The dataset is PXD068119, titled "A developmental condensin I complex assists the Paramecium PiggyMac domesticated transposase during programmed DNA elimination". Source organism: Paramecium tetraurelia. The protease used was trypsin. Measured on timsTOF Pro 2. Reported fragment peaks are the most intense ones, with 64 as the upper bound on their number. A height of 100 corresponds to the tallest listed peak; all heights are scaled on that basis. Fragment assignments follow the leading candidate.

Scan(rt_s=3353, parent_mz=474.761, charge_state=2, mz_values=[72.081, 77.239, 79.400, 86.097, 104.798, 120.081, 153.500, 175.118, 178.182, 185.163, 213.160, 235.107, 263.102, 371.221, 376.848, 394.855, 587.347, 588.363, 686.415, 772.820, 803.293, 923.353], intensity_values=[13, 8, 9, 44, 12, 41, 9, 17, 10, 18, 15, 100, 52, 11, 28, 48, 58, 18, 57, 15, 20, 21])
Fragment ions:
m/z 72.081: imm(V)
m/z 86.097: imm(L/I)
m/z 120.081: imm(F)
m/z 175.118: y1
m/z 185.163: int(VL-CO)
m/z 213.160: int(VL)
m/z 235.107: a2
m/z 263.102: b2
m/z 587.347: y5
m/z 686.415: y6
Shortlist:
1) DFVLAVER (confidence 0.90)
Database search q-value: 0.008 | From protein: Beta/gamma crystallin 'Greek key' domain-containing protein (GSPATT00029566001, A0BK69) | Position in protein: 168-175 | Organism: Paramecium tetraurelia | Order not shown by the fragments: D1-F2, L4-E7